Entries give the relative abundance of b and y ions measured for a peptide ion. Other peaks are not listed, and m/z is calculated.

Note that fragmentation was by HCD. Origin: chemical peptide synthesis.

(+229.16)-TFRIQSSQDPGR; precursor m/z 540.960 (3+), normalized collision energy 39
175.12,18 y1; 317.70,3 b3++; 329.19,100 y3; 331.22,3 b1; 438.27,2 b5++; 478.29,2 b2
481.78,1 b6++; 525.30,3 b7++; 589.33,6 b8++; 646.84,69 b9++; 659.31,1 y6; 723.88,1 b11++
746.34,2 y7

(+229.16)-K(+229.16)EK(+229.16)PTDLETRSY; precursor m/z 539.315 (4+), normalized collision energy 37
182.08,11 y1; 269.11,7 y2; 294.22,3 b1++; 358.58,13 b3+++; 358.74,14 b2++; 424.61,4 b5+++
462.96,100 b6+++; 500.65,12 b7+++; 526.26,32 y4; 537.37,5 b3++; 543.67,43 b8+++; 577.35,11 b9+++
655.30,7 y5; 693.93,9 b6++; 719.89,7 y10++; 750.47,4 b7++; 768.39,41 y6; 784.41,4 y11++
814.99,5 b8++; 883.42,7 y7; 984.46,4 y8; 1081.52,20 y9

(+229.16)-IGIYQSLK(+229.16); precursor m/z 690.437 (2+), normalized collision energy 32
343.25,100 b1; 376.28,53 y1; 400.28,30 b2; 489.36,17 y2; 513.36,44 b3; 576.39,33 y3
676.42,27 b4; 704.45,25 y4; 804.48,25 b5; 867.51,56 y5; 891.51,17 b6; 980.60,9 y6
1004.60,15 b7; 1037.62,99 y7

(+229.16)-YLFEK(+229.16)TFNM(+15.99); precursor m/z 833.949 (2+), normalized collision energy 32
166.05,3 y1; 280.10,6 y2; 393.23,49 b1; 427.16,2 y3; 506.32,36 b2; 528.21,1 y4
570.35,26 b5++; 620.87,35 b6++; 653.39,17 b3; 694.40,57 b7++; 751.43,100 b8++; 782.43,29 b4
885.47,8 y5; 1014.51,6 y6; 1139.69,4 b5; 1161.58,9 y7; 1240.73,3 b6; 1274.67,8 y8
1387.80,3 b7; 1501.85,1 b8

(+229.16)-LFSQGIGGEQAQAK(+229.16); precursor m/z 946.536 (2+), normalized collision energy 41
343.25,100 b1; 376.28,60 y1; 447.31,44 y2; 490.32,52 b2; 575.37,23 y3; 577.35,33 b3
646.41,21 y4; 705.41,29 b4; 762.43,52 b5; 774.47,9 y5; 875.52,12 b6; 903.51,3 y6
960.53,5 y7; 989.56,7 b8; 1017.55,13 y8; 1118.60,9 b9; 1130.64,2 y9; 1187.66,5 y10
1246.66,6 b10; 1317.70,2 b11; 1402.75,2 y12; 1445.76,2 b12

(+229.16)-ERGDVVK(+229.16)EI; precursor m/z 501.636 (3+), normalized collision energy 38
132.10,3 y1; 258.16,7 b2++; 286.67,1 b3++; 344.18,100 b4++; 359.21,3 b1; 393.72,9 b5++
443.25,8 b6++; 515.31,2 b2; 572.34,2 b3; 572.85,3 y8++; 618.40,24 y3; 621.88,4 b7++
687.36,7 b4; 717.47,12 y4; 786.43,3 b5; 816.54,18 y5; 885.50,4 b6; 931.57,1 y6
988.59,2 y7

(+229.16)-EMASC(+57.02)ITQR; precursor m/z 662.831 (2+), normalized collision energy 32
175.12,100 y1; 303.18,23 y2; 359.21,86 b1; 404.23,13 y3; 490.25,41 b2; 517.31,9 y4
561.29,39 b3; 648.32,44 b4; 677.34,10 y5; 764.37,27 y6; 808.35,91 b5; 835.41,46 y7
921.44,75 b6; 966.45,80 y8; 1022.48,44 b7; 1150.54,29 b8

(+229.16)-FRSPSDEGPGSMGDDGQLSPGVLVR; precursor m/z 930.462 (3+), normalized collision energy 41
175.12,65 y1; 267.17,11 b2++; 274.19,10 y2; 310.69,4 b3++; 320.71,5 y6++; 359.22,3 b4++
377.24,9 b1; 387.27,14 y3; 402.73,4 b5++; 460.25,100 b6++; 486.34,6 y4; 524.77,19 b7++
533.34,10 b2; 543.36,16 y5; 553.28,16 b8++; 601.80,11 b9++; 620.37,7 b3; 630.31,24 b10++
640.41,63 y6; 673.83,20 b11++; 727.45,43 y7; 739.35,5 b12++; 804.46,5 b5; 825.38,10 b14++
840.53,24 y8; 882.89,12 b15++; 911.40,5 b16++; 919.48,53 b6; 968.59,6 y9; 975.43,6 b17++
1025.61,48 y10; 1048.53,13 b7; 1105.55,14 b8; 1140.64,16 y11; 1255.66,6 y12; 1259.62,3 b10
1312.69,15 y13; 1443.73,4 y14; 1530.76,2 y15